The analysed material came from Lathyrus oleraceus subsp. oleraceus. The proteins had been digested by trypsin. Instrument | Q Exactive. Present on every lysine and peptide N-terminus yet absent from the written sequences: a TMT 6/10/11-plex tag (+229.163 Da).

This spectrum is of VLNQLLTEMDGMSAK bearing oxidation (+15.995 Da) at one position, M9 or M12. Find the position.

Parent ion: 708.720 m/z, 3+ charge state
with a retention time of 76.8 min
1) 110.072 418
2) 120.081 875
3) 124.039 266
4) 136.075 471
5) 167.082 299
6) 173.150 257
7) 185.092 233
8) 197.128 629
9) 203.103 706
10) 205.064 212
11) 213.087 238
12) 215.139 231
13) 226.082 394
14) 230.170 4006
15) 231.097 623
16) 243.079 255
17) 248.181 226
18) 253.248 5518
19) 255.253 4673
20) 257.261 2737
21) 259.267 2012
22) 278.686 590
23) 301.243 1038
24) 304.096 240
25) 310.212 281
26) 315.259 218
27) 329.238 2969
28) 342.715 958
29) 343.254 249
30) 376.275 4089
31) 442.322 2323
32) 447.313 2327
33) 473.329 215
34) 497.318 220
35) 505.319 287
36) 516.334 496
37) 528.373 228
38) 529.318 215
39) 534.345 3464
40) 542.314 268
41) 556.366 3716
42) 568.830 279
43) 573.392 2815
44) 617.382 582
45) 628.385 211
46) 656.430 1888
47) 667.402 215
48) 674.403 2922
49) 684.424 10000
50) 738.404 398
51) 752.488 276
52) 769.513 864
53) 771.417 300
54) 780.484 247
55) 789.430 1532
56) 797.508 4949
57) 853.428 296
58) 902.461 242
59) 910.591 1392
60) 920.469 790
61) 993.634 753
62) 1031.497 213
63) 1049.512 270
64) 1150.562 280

The modification is placed on M12, which gives VLNQLLTEMDGM(+15.99)SAK. The ions y5 at 738.404 and y6 at 853.428 fit M12 and not M9.

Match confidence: 98%
Peak annotations: y1 376.275; y2 447.313; y3 534.345; y5 738.404; y6 853.428; b1 329.238; b2 442.322; b3 556.366; b4 684.424; b5 797.508; b6 910.591; y3-H2O 516.334; y4-CH4SO 617.382; y5-CH4SO 674.403; y6-CH4SO 789.430; y7-CH4SO 920.469; y8-CH4SO 1049.512; y9-CH4SO 1150.562; b4-NH3 667.402; b5-NH3 780.484; b7-H2O 993.634; a1 301.243; a3 528.373; a4 656.430; a5 769.513; LT-H2O internal 197.128; TE-CO internal 203.103; GM(+15.99) internal 205.064; TE-H2O internal 213.087; LT internal 215.139; TE internal 231.097; MDG internal 304.096; tag ion 230.170